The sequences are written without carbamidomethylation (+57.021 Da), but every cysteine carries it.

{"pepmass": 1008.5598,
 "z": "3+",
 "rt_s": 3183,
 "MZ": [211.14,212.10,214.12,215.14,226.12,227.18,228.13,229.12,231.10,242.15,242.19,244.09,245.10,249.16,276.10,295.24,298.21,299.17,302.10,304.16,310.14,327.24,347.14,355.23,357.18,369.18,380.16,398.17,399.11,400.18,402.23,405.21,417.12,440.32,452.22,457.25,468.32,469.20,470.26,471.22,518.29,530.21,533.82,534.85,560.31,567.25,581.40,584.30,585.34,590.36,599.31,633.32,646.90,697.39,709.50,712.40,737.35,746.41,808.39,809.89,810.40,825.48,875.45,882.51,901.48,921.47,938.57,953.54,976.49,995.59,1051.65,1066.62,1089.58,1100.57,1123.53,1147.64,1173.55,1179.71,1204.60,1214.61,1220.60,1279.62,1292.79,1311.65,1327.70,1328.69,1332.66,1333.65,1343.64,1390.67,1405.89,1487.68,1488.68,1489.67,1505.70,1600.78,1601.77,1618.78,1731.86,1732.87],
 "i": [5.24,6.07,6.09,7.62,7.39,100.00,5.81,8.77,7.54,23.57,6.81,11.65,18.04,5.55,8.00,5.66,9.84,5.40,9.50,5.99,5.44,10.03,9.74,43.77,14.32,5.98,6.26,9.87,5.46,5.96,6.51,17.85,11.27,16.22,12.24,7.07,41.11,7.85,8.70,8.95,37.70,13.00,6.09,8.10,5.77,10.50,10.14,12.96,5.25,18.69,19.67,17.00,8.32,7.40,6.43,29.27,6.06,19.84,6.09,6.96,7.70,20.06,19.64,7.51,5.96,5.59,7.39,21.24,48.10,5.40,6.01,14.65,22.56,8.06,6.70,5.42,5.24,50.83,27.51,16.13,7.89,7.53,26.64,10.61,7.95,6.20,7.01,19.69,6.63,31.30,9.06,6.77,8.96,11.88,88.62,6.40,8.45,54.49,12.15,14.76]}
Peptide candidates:
1) IIAGIIKPTSGQIILDGEDITELDITER: 0.99
Modified residues: none
Mass error: +4.6 ppm
From protein: Lipopolysaccharide export system ATP-binding protein LptB (lptB_1, C7GG34)
Residues: 49-76
Protein's organism: Roseburia intestinalis
Observed mass: 3022.658 Da
Stretches of unproven order: P8-G11, E27-R28
Peak labels: 227.18 = b2+ | 1505.70 = y13+ | 1618.78 = y14+ | 1179.71 = b12+ | 976.49 = y8+ | 355.23 = b4+ | 468.32 = b5+ | 518.29 = y4+ | 1390.67 = y12+ | 1204.60 = y10+ | 1292.79 = b13+ | 242.15 = int. QI | 1089.58 = y9+ | 746.41 = y6+ | 1333.65 = y11+ | 875.45 = y7+ | 590.36 = b12++ | 405.21 = y3+ | 633.32 = y5+ | 440.32 = a5+ | 1732.87 = y15+ isotope | 584.30 = int. PTSGQI | 1731.86 = y15+ | 1489.67 = y13-NH3+ isotope | 417.12 = int. DGED | 581.40 = b6+ | 327.24 = a4+ | 298.21 = b3+ | 302.10 = int. DGE | 1488.68 = y13-NH3+ | 471.22 = int. PTSGQ | 229.12 = int. LD | 1601.77 = y14-NH3+ | 646.90 = b13++ | 810.40 = y14++ isotope | 215.14 = int. IT | 231.10 = int. TE | 809.89 = y14++ | 242.19 = int. IK | 1487.68 = y13-H2O+ | 709.50 = b7+ | 1600.78 = y14-H2O+ | 1051.65 = b11+ | 304.16 = y2+ | 299.17 = int. GQI

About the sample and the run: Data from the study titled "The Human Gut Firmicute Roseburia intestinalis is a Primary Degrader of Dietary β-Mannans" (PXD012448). The sample was taken from Roseburia intestinalis L1-82. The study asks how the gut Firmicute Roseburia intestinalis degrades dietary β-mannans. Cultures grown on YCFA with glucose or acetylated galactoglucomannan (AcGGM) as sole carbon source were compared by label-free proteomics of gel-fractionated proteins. Conditions of this sample: strain: L1-82; genome: PRJNA30005; medium: YCFA with 0.5% glucose; time: mid-exponential phase. Digestion of the proteins employed trypsin. The fragmentation method was HCD, and the measurements were made on Q Exactive.